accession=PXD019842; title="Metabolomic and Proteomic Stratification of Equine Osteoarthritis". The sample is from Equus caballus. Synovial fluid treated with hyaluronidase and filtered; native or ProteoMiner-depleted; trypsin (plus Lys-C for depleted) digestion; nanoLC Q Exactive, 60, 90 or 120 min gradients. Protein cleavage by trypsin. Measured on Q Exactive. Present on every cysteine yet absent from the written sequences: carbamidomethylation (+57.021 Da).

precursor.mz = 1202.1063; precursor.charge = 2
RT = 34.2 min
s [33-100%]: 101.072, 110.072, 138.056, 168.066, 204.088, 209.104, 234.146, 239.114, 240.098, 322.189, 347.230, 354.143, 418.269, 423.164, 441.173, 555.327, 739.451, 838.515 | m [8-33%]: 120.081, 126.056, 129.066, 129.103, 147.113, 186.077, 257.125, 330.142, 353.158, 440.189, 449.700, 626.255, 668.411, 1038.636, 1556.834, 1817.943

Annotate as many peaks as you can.
101.072 -> a(1) | 110.072 -> immonium H | 120.081 -> immonium F | 129.103 -> y(1)-18 | 147.113 -> y(1) | 209.104 -> internal HA | 234.146 -> y(2) | 239.114 -> b(2)-18 | 240.098 -> b(2)-17 | 257.125 -> b(2) | 322.189 -> internal ALH | 330.142 -> internal QNS | 347.230 -> y(3) | 353.158 -> b(3)-18 | 354.143 -> b(3)-17 | 418.269 -> y(4) | 440.189 -> b(4)-18 | 441.173 -> b(4)-17 | 555.327 -> y(5) | 626.255 -> b(6)-17 | 668.411 -> y(6) | 739.451 -> y(7) | 838.515 -> y(8) | 1038.636 -> y(10) | 1556.834 -> y(15) | 1817.943 -> y(18)

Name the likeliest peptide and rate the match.
QQNSQGGFSSTQDTVVALHALSK (99%)

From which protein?
Alpha-2-macroglobulin (A2M, F6RI47), residues 1244 to 1266.